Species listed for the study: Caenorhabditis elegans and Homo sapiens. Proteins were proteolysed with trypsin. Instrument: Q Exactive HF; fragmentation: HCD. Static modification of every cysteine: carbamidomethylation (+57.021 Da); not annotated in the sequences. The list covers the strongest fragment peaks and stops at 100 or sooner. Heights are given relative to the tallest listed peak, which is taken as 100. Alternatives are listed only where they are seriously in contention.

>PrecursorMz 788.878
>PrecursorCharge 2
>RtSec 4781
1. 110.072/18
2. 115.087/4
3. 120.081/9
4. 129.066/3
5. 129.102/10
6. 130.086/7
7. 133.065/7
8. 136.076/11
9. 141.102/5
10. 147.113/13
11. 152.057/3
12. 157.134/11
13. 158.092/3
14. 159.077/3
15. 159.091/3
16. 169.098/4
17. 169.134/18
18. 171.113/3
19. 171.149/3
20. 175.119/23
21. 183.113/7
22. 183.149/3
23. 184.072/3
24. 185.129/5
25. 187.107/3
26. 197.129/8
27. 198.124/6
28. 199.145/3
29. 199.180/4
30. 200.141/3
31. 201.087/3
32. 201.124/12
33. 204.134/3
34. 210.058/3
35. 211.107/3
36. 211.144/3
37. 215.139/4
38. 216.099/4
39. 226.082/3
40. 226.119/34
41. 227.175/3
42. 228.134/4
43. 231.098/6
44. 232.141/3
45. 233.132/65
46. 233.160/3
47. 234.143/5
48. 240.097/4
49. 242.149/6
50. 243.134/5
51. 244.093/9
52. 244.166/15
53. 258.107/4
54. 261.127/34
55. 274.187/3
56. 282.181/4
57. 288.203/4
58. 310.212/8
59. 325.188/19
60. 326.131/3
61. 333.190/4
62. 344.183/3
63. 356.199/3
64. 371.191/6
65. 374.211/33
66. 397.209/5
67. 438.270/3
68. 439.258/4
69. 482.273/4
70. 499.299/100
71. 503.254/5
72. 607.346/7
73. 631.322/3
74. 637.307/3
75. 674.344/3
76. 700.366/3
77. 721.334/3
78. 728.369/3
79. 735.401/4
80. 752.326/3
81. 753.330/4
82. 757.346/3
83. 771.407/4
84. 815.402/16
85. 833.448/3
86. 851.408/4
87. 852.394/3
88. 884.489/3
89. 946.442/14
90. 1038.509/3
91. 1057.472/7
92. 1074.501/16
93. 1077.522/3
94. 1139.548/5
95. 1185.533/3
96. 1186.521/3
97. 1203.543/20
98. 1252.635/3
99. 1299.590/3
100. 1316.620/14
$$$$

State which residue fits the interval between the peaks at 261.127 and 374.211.
The two peaks differ by 113.084; this matches leucine or isoleucine (L/I), residue mass 113.084.

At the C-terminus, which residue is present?
Arginine (R)

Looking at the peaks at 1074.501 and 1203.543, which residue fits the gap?
Taking the difference yields 129.042, in agreement with glutamate (E), residue mass 129.043.

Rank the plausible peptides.
1. M(+15.99)ILEQMSNDPGAVR, probability 99%

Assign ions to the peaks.
| m/z | ion |
|---|---|
| 129.066 | internal GA |
| 158.092 | y1-NH3 |
| 171.113 | internal AV |
| 175.119 | y1 |
| 197.129 | b2-CH4SO |
| 199.180 | internal IL-CO |
| 215.139 | internal LE-CO |
| 226.119 | internal PGA |
| 227.175 | internal IL |
| 228.134 | internal GAV |
| 233.132 | a2 |
| 240.097 | internal EQ-H2O |
| 243.134 | internal LE |
| 258.107 | internal EQ |
| 261.127 | b2 |
| 274.187 | y2 |
| 310.212 | b3-CH4SO |
| 325.188 | internal PGAV |
| 356.199 | b3-H2O |
| 371.191 | internal LEQ |
| 374.211 | b3 |
| 439.258 | b4-CH4SO |
| 482.273 | y5-NH3 |
| 499.299 | y5 |
| 503.254 | b4 |
| 728.369 | y7 |
| 815.402 | y8 |
| 946.442 | y9 |
| 1057.472 | y10-NH3 |
| 1074.501 | y10 |
| 1185.533 | y11-H2O |
| 1186.521 | y11-NH3 |
| 1203.543 | y11 |
| 1299.590 | y12-NH3 |
| 1316.620 | y12 |